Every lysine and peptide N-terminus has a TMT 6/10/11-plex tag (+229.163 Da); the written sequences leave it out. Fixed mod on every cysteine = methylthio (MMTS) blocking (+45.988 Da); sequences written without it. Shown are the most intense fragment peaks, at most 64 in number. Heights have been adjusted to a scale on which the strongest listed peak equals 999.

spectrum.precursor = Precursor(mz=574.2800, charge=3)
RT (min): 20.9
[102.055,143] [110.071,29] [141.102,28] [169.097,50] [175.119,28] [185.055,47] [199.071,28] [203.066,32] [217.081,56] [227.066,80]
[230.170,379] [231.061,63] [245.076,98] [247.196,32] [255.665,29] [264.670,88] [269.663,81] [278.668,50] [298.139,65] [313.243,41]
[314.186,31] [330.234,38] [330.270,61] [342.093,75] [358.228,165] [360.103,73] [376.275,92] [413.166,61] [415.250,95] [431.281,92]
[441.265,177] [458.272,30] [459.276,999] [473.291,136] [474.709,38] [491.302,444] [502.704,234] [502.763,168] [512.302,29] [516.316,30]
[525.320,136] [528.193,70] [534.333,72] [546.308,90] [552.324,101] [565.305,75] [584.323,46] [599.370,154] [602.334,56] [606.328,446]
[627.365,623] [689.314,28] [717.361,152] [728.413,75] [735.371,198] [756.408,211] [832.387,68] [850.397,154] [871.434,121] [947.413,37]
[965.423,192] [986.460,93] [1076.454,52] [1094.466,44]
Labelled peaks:
459.276: b3
627.365: b5
606.328: y3
491.302: y2
230.170: whole tag
756.408: b6
735.371: y4
965.423: y6
441.265: b3-18
358.228: b2
599.370: a5
850.397: y5
717.361: y4-18
102.055: imm. E
473.291: y2-18
871.434: b7
245.076: internal-ED
986.460: b8
431.281: a3
227.066: internal-ED-18
728.413: a6
342.093: internal-EDD-18
360.103: internal-EDD
528.193: internal-PAEDD
832.387: y5-18
298.139: internal-PAE
231.061: internal-DD
413.166: internal-PAED
602.334: internal-EDK
217.081: internal-ED-28
1076.454: y7-18
169.097: internal-PA
584.323: internal-EDK-18
1094.466: y7
330.234: a2
947.413: y6-18
203.066: internal-DD-28
141.102: internal-PA-28
Peptide matches:
1. GATPAEDDEDKD 0.99
PTMs: only the fixed ones
Elemental formula: C65[13C]8H115N15[15N]2O30
Monoisotopic mass: 1719.8205 Da
Intensity explained: 77%
Cleavages seen: 8 of 11
Protein: Elongation factor 1-delta (Eef1d, P57776)
Protein positions: 145-156
Species: Mus musculus
Specificity: one end was not made by the enzyme

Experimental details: Source organism: Mus musculus. Experimental condition: strain: C57BL/6J; material: quadriceps muscle; extract: TiO2 phosphopeptide enrichment (acetyl-lysine flow-through); sex: female; mixed groups: young, aged, aged + Corylin, pooled reference. The peptides come from proteins digested with trypsin. The measurements were made on Orbitrap Fusion Lumos.